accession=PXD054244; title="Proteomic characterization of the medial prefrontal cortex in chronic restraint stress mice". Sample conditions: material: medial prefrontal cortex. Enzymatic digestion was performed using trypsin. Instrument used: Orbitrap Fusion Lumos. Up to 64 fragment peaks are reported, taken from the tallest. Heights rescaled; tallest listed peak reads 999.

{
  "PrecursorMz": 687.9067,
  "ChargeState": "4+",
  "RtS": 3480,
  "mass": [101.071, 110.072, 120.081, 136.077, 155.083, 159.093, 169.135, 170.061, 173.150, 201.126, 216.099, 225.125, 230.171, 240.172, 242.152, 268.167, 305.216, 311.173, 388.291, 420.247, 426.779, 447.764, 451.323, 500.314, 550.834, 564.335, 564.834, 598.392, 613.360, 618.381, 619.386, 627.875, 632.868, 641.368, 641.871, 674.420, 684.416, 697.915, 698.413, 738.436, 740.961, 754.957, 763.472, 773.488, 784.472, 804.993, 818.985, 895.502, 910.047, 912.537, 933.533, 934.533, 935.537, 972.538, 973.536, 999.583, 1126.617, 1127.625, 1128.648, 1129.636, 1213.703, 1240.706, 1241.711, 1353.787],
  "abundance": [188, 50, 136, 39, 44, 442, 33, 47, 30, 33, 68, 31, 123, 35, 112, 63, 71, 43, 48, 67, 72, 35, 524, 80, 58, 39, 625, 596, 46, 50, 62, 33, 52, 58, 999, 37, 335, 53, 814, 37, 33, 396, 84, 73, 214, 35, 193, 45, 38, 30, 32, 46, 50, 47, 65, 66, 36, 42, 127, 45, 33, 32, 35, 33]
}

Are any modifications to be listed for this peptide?
Yes, namely a TMTpro tag on the N-terminus, a TMTpro tag on K2 and a TMTpro tag on K15.

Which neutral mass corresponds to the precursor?
Multiplying (m/z − 1.00728) by 4 gives a neutral mass of 2747.598 Da.

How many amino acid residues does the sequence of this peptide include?
It has 15 residues.

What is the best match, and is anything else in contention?
(tmtpro)-DK(tmtpro)FEPGILQLSQWFK(tmtpro) - high, 99%

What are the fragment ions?
b6(2+) at 641.871; b7(2+) at 698.413; b4(2+) at 564.834; y2 at 598.392; y1 at 451.323; immonium W at 159.093; b8(2+) at 754.957; y3 at 784.472; b9(2+) at 818.985; immonium Q at 101.071; immonium F at 120.081; LQ internal at 242.152; b3(2+) at 500.314; b2(2+) at 426.779; intact tag at 305.216; SQ internal at 216.099; b1 at 420.247; PGI internal at 268.167; b6-H2O(2+) at 632.868; b5(2+) at 613.360; y4-NH3 at 895.502; PG internal at 155.083; b11-H2O(2+) at 910.047; y7+i at 1241.711; LS internal at 201.126; y8 at 1353.787; y7 at 1240.706; y4 at 912.537

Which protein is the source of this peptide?
Prostaglandin reductase 2 (Ptgr2, Q8VDQ1), residues 294 to 308.

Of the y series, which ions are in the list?
y1, y2, y3, y4, y7 and y8.